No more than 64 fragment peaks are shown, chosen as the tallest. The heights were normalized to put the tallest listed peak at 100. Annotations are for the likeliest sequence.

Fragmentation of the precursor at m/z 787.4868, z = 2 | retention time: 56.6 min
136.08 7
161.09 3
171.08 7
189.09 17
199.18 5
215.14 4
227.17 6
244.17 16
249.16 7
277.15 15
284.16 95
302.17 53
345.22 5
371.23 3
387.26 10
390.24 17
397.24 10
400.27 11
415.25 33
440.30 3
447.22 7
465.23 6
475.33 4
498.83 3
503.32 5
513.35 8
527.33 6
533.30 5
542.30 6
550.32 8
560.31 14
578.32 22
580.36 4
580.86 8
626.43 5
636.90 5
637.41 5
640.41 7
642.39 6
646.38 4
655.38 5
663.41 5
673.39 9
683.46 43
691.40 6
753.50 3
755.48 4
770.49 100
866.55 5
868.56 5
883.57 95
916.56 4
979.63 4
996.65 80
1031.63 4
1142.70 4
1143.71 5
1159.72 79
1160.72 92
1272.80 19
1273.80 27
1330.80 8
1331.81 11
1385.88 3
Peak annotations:
m/z 770.49: y7
m/z 284.16: b3-H2O
m/z 883.57: y8
m/z 1160.72: y10 isotope
m/z 996.65: y9
m/z 1159.72: y10
m/z 302.17: b3
m/z 683.46: y6
m/z 415.25: b4
m/z 1273.80: y11 isotope
m/z 578.32: b5
m/z 1272.80: y11
m/z 189.09: b2
m/z 390.24: int. LLY
m/z 244.17: y2
m/z 277.15: int. LY
m/z 560.31: b5-H2O
m/z 1331.81: b12 isotope
m/z 400.27: y3
m/z 387.26: a4
m/z 397.24: b4-H2O
m/z 673.39: b6-H2O
m/z 513.35: y4
m/z 1330.80: b12
m/z 550.32: a5
m/z 136.08: immonium Y
m/z 249.16: int. LY-CO
m/z 171.08: b2-H2O
m/z 227.17: int. LL
m/z 691.40: b6
m/z 637.41: y11^2 isotope
m/z 626.43: y5
m/z 199.18: int. LL-CO
m/z 1143.71: y10-NH3 isotope
m/z 866.55: y8-NH3
m/z 503.32: int. LLYL
m/z 636.90: y11^2
m/z 663.41: a6
m/z 979.63: y9-NH3
m/z 215.14: int. TL
m/z 580.36: y10^2
m/z 1142.70: y10-NH3
m/z 1385.88: y12
m/z 161.09: a2
m/z 498.83: y9^2
m/z 440.30: int. GLLR
Putative IDs:
#1 STLLYLISGLLRPK, 99%
Monoisotopic mass: 1572.9603 Da; Error: -0.8 ppm; Matched intensity: 92%; Cleavages seen: 11 of 13; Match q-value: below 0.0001; Order not shown by the fragments: S1-T2, P13-K14

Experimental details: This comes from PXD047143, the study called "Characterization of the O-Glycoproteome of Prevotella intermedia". The sample analysed here came from Prevotella intermedia ATCC 25611 = DSM 20706. Conditions of this sample: strain: ATCC 25611. Enzymatic digestion was performed using trypsin. Run on Orbitrap Fusion Lumos.